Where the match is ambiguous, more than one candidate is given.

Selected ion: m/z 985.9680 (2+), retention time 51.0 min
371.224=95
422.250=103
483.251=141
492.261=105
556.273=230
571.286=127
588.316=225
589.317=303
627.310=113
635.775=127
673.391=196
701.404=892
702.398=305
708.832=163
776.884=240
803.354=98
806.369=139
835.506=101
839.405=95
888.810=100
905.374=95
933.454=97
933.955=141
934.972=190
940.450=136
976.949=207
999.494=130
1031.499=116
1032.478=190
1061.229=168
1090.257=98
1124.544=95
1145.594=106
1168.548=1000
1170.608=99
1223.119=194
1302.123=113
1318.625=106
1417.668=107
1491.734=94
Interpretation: [Carbamidomethyl]-VIGDNPWTPEQLEQC[Carbamidomethyl]K (0.40)
What each peak is:
1031.499 → y8
1318.625 → y10
556.273 → b5
839.405 → b7
940.450 → b8
976.949 → prec-H2O^2+

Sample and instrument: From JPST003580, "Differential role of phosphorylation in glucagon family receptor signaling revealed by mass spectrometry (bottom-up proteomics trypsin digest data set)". The sample is from Homo sapiens. The study asks which C-terminal tail residues of glucagon-family class B1 GPCRs (GCGR, GIPR, GLP-1R) become phosphorylated after agonist stimulation. In this bottom-up dataset, HEK293-derived cells transiently expressing FLAG-tagged GCGR or GIPR were stimulated for 10 min with 1 µM native peptide agonist or DMSO vehicle. In a further GCGR experiment, cells were treated with a biotinylated agonist or antagonist and the receptor was enriched on streptavidin. Receptors were immunoprecipitated or enriched and digested with trypsin for phosphopeptide quantification. Experimental condition: strain: FreeStyle 293-F; material: cells; treatment: biotinylated GCGR agonist; dose: 1 µM; time: 10 min. Digestion protease: trypsin.